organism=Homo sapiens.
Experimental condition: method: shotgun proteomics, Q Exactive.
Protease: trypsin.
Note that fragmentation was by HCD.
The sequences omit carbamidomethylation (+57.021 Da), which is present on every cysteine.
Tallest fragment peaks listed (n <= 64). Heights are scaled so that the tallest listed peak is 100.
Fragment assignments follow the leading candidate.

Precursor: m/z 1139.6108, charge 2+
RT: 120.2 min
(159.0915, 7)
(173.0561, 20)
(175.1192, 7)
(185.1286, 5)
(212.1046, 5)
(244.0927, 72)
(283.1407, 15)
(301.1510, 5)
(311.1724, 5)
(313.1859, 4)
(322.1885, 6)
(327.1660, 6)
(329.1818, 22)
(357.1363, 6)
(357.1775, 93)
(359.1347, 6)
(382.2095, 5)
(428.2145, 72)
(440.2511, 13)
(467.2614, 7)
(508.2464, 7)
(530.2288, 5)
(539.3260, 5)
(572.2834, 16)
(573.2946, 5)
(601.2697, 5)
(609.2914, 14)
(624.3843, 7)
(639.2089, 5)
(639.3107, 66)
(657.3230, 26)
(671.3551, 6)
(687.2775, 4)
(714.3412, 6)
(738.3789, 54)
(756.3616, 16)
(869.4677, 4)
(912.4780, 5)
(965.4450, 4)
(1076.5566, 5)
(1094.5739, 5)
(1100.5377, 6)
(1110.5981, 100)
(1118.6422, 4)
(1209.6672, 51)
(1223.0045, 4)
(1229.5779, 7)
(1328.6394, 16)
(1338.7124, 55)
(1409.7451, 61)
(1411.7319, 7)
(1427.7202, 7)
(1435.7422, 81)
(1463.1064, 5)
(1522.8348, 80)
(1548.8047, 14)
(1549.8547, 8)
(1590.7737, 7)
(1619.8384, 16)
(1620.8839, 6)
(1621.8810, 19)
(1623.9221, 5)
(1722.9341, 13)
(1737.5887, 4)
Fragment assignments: 173.0561 b1 | 175.1192 y1 | 185.1286 int AL | 244.0927 b2 | 283.1407 int AQT-H2O | 301.1510 int AQT | 313.1859 int LAQ | 322.1885 y2 | 327.1660 int PTQ | 329.1818 a3 | 357.1775 b3 | 428.2145 b4 | 440.2511 int PTQL | 572.2834 y4 | 639.3107 b6-H2O | 657.3230 b6 | 671.3551 y5 | 738.3789 b7-H2O | 869.4677 b8 | 1110.5981 y9 | 1209.6672 y10 | 1338.7124 y11 | 1409.7451 y12 | 1522.8348 y13 | 1621.8810 y14 | 1722.9341 y15
Likeliest peptide: [Carbamyl]-EALAQTVLAEVPTQLVSYFR (0.99)
Precursor error: +2.9 ppm
Bonds covered: 15 of 19
Taxon: Homo sapiens
Order not shown by the fragments: P12-L15, S17-Y18